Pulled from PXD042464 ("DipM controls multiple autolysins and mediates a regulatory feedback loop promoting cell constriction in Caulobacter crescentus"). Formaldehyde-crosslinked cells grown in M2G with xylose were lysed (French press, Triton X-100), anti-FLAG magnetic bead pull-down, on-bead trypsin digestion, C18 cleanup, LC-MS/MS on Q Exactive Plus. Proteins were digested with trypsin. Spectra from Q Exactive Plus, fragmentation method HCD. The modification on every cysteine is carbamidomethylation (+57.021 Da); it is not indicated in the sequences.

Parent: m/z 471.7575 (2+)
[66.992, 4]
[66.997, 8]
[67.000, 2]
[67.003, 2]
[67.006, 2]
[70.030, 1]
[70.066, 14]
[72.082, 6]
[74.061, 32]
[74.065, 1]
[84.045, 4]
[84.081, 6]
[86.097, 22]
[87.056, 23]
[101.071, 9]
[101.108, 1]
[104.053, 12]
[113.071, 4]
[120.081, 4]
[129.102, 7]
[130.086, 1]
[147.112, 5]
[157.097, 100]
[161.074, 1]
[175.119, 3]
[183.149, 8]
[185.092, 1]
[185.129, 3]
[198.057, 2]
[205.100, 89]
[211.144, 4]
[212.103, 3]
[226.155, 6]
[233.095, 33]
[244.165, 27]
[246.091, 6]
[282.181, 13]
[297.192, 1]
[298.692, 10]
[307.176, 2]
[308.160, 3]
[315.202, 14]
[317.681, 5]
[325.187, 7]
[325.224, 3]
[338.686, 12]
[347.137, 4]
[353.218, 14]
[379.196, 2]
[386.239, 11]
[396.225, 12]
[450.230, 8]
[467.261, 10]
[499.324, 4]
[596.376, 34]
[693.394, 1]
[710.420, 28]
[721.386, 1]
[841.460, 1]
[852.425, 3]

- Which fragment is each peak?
  70.07 -> immonium P | 74.06 -> a1 | 84.08 -> immonium K-NH3 | 86.10 -> immonium L/I | 87.06 -> immonium N | 101.11 -> immonium K | 104.05 -> immonium M | 129.10 -> y1-H2O | 130.09 -> y1-NH3 | 147.11 -> y1 | 183.15 -> int(PI-CO) | 185.13 -> int(IA) | 205.10 -> a2 | 211.14 -> int(PI) | 212.10 -> int(NP) | 226.16 -> y2-H2O | 233.10 -> b2 | 244.17 -> y2 | 246.09 -> int(MN) | 282.18 -> int(PIA) | 297.19 -> y3-H2O | 298.69 -> y6^2 | 315.20 -> y3 | 325.19 -> int(NPI) | 347.14 -> b3 | 353.22 -> int(PIAA) | 386.24 -> y4 | 396.23 -> int(NPIA) | 499.32 -> y5 | 596.38 -> y6 | 693.39 -> y7-NH3 | 710.42 -> y7 | 841.46 -> y8

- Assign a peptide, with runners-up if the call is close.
  - TMNPIAAPK [firm]